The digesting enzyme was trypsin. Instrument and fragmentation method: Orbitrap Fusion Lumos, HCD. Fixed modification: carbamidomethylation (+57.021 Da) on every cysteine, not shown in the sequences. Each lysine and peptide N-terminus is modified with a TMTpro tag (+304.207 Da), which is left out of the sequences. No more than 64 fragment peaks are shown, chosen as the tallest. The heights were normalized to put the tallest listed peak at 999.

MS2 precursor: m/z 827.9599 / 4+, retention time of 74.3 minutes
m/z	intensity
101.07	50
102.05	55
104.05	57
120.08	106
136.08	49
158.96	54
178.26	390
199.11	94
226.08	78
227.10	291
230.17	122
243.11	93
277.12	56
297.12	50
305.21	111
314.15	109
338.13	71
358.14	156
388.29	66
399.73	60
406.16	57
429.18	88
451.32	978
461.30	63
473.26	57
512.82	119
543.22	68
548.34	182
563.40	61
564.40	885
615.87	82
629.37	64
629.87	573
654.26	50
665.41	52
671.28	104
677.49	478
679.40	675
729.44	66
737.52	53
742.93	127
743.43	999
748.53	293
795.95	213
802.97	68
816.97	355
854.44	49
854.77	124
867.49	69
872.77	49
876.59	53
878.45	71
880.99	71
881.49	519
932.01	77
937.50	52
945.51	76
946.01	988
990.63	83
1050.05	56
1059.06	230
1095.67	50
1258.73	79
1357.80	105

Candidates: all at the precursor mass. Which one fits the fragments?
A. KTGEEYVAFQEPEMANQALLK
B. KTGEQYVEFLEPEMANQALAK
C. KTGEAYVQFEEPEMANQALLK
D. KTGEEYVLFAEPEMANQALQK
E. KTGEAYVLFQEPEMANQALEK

C

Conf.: almost certain
Fragment matches:
451.32: y1
564.40: y2
677.49: y3
748.53: y4
876.59: y5
990.63: y6
737.52: b1
512.82: b4 2+
1095.67: b5
548.34: b5 2+
1258.73: b6
629.87: b6 2+
1357.80: b7
679.40: b7 2+
743.43: b8 2+
816.97: b9 2+
881.49: b10 2+
946.01: b11 2+
1059.06: b13 2+
937.50: b11-NH3 2+
1050.05: b13-H2O 2+
199.11: EP-CO internal
227.10: EP internal
243.11: NQ internal
277.12: FE internal
314.15: ANQ internal
358.14: PEM internal
406.16: FEE internal
429.18: PEMA internal
543.22: PEMAN internal
671.28: PEMANQ internal
101.07: imm. Q
102.05: imm. E
104.05: imm. M
120.08: imm. F
136.08: imm. Y
305.21: intact tag